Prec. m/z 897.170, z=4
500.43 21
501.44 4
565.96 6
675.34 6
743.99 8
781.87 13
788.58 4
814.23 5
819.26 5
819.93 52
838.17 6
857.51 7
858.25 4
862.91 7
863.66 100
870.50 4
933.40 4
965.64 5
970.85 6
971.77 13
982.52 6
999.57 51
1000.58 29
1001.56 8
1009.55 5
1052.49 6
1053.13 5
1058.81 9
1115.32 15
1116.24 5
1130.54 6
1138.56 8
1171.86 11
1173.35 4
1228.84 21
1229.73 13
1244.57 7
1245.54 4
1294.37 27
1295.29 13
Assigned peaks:
* 675.34 = y5
* 788.58 = y6 +L
* 999.57 = y8 +PN
* 500.43 = y8²⁺
* 1058.81 = b18²⁺
* 1115.32 = b19²⁺ +I
* 743.99 = b19³⁺
* 1171.86 = b20²⁺ +L
* 1228.84 = b21²⁺ +N
* 1294.37 = b22²⁺ +M
* 1000.58 = y8+i
Best candidate: ADAQQN[Deamidated]KFN[Deamidated]KDQQSAFYEILNMPNLNEEQR [outside chance, 15%]; else ADAQQN[Deamidated]KFNKDQ[Deamidated]QSAFYEILNMPNLNEEQR [outside chance, 5%]; else ADAQQN[Deamidated]KFNKDQQ[Deamidated]SAFYEILNMPNLNEEQR [outside chance, 5%]; else ADAQQNKFN[Deamidated]KDQ[Deamidated]QSAFYEILNMPNLNEEQR [outside chance, 5%]

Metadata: Organism: Homo sapiens. Experimental condition: material: breast cancer cell line chromatin; extract: chromatin immunoprecipitation (RIME). Protein cleavage by trypsin. Peptides were fragmented with CID and the spectra were recorded on LTQ Orbitrap Velos. Expect fragment mass errors of up to 0.5 m/z.